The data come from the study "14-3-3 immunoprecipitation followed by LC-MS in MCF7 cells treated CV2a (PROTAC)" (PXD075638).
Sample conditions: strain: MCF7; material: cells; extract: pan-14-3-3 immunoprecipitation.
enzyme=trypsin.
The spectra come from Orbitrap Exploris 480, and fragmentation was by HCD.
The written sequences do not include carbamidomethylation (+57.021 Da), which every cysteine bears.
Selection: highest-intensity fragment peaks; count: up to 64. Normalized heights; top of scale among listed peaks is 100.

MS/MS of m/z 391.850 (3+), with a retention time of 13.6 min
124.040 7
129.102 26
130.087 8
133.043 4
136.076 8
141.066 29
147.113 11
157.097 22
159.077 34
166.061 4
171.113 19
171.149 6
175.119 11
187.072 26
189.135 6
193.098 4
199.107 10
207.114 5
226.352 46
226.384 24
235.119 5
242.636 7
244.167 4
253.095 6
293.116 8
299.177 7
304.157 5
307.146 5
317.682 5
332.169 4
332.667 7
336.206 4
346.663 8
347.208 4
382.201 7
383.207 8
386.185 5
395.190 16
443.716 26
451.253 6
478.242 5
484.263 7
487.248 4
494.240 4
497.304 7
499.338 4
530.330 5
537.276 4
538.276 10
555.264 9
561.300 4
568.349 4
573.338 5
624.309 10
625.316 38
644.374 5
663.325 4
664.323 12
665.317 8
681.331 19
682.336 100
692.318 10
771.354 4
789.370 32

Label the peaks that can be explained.
159.077 is a2 | 789.370 is y6 | 443.716 is y7^2+ | 187.072 is b2 | 129.102 is y1-H2O | 395.190 is y6^2+ | 147.113 is y1 | 692.318 is y5 | 555.264 is y4 | 346.663 is y5^2+ | 130.087 is y1-NH3 | 307.146 is y2 | 386.185 is y6-H2O^2+ | 133.043 is immonium C(cam) | 494.240 is y8^2+ | 771.354 is y6-H2O

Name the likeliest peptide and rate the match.
GETPPHTFCK
Confidence in the match: very high